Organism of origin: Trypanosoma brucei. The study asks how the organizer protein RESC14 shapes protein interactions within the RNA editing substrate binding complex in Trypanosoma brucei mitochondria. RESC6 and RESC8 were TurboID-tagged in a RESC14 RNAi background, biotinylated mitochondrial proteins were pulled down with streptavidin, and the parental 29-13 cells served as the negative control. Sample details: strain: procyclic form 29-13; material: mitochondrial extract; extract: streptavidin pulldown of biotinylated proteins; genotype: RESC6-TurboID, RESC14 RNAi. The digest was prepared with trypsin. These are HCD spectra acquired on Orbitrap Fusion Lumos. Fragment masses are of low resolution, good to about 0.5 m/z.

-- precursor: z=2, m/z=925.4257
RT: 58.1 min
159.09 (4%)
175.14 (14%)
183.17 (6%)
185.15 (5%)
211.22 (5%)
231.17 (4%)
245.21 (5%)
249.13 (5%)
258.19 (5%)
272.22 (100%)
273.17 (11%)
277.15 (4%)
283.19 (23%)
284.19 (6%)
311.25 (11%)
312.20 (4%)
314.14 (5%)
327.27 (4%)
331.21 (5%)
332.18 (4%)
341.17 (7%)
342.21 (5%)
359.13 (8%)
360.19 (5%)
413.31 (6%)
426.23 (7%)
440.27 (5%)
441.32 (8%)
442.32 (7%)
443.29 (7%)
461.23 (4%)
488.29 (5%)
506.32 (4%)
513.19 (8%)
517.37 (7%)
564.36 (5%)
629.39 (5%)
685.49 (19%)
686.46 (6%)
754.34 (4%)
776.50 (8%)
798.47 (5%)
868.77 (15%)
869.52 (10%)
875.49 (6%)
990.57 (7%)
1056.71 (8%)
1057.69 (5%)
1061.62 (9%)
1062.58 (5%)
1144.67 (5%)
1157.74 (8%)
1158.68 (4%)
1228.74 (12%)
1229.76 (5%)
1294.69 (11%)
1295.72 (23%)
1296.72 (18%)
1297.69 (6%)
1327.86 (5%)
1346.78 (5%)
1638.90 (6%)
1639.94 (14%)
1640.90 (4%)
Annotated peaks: 175.14 [y(1) +R] | 272.22 [y(2) +P] | 629.39 [y(5) +ELD] | 776.50 [y(6) +F] | 875.49 [y(7) +V] | 990.57 [y(8) +D] | 1061.62 [y(9) +A] | 311.25 [b(2) +YF] | 440.27 [b(3) +E] | 283.19 [a(2)] | 1062.58 [y(9) 13C]
Top candidate: YFETTM[+15.9949]ADVFELDPR
Est. probability: 99%
Next best: none
Modifications: oxidation on M6 | Precursor mass error: +6.9 ppm | Explained intensity: 34% | Cleavages seen: 9 of 14 | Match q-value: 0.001 | Taxon: Trypanosoma brucei | Order taken from the database: Y1-F2, T4-M6, E11-D13